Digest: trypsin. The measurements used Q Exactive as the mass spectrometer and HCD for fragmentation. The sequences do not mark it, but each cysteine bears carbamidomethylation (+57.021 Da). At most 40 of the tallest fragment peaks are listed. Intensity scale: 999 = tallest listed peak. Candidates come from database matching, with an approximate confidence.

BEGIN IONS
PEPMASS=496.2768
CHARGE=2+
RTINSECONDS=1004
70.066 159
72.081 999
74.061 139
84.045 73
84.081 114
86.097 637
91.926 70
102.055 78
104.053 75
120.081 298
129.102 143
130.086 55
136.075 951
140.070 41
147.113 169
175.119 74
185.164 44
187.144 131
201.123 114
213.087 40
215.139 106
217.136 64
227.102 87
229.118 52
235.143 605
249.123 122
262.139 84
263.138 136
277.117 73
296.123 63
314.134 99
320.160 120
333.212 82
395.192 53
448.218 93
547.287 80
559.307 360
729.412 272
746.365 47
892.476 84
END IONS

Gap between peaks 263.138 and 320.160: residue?
Peak-to-peak difference 57.022; matches glycine (G), residue mass 57.021.

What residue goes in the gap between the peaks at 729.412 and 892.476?
For a gap of 163.064, the match is tyrosine (Y), with residue mass 163.063.

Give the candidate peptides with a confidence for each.
VYGLPESVK
How sure: 0.99
Close rivals: none in contention

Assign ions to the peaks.
y1	147.11
y3	333.21
y5	559.31
y7	729.41
y8	892.48
b2	263.14
b3	320.16
b7	746.37
y1-H2O	129.10
y1-NH3	130.09
a2	235.14
internal PE	227.10
internal PES-H2O	296.12
internal PES	314.13
immonium P	70.07
immonium V	72.08
immonium E-H2O	84.05
immonium K-NH3	84.08
immonium L/I	86.10
immonium E	102.06
immonium Y	136.08

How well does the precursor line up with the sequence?
The m/z calculates to 496.2766, so the error is +0.5 ppm.